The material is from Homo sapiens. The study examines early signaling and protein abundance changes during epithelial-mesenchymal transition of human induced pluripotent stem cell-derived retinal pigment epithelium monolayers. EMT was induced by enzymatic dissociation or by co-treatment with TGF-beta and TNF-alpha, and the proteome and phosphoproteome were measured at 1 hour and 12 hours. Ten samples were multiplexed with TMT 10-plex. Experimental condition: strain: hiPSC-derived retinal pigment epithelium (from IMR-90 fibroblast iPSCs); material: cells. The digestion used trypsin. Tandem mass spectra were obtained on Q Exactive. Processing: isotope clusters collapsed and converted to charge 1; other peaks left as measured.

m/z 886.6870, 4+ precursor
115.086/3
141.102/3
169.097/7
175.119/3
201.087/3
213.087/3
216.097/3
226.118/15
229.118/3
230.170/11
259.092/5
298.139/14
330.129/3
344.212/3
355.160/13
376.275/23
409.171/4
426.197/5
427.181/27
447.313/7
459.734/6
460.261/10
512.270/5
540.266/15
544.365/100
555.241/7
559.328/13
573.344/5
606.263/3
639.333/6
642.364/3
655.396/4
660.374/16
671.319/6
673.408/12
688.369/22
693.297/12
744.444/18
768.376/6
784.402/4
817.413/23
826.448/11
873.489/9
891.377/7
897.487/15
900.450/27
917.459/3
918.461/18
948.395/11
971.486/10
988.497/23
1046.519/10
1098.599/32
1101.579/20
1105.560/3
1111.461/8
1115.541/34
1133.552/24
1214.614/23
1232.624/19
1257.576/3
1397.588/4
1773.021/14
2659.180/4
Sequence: (+229.16)-TEVEETAGSVPAEELVEMDAEPQEAEPAK(+229.16) - high, 99%
Modifications: a TMT 6/10/11-plex tag on the N-terminus and a TMT 6/10/11-plex tag on K29
Chemical formula: C145[13C]8H245N33[15N]2O58S
Theoretical neutral mass: 3542.7228 Da
Matched intensity: 76%
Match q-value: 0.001
Protein's organism: Homo sapiens
Stretches of unproven order: T1-E2, A7-G8, P11-E21, P22-Q23
Peaks accounted for:
- 141.102: PA-28 internal
- 169.097: PA internal
- 201.087: AE internal
- 216.097: AGS internal
- 226.118: PQ internal
- 229.118: EV internal
- 230.170: cleaved tag
- 259.092: EE internal
- 298.139: PAE internal
- 330.129: AEE internal
- 355.160: EPQ internal
- 376.275: y1
- 426.197: AEPQ internal
- 427.181: PAEE internal
- 447.313: y2
- 460.261: b2
- 540.266: PAEEL internal
- 544.365: y3
- 555.241: PQEAE internal
- 559.328: b3
- 639.333: PAEELV internal
- 655.396: y4-18
- 660.374: a4
- 673.408: y4
- 688.369: b4
- 744.444: y5
- 817.413: b5
- 873.489: y6
- 900.450: b6-18
- 918.461: b6
- 971.486: b7-18
- 1046.519: b8
- 1098.599: y8
- 1105.560: a9
- 1115.541: b9-18
- 1133.552: b9
- 1214.614: b10-18
- 1232.624: b10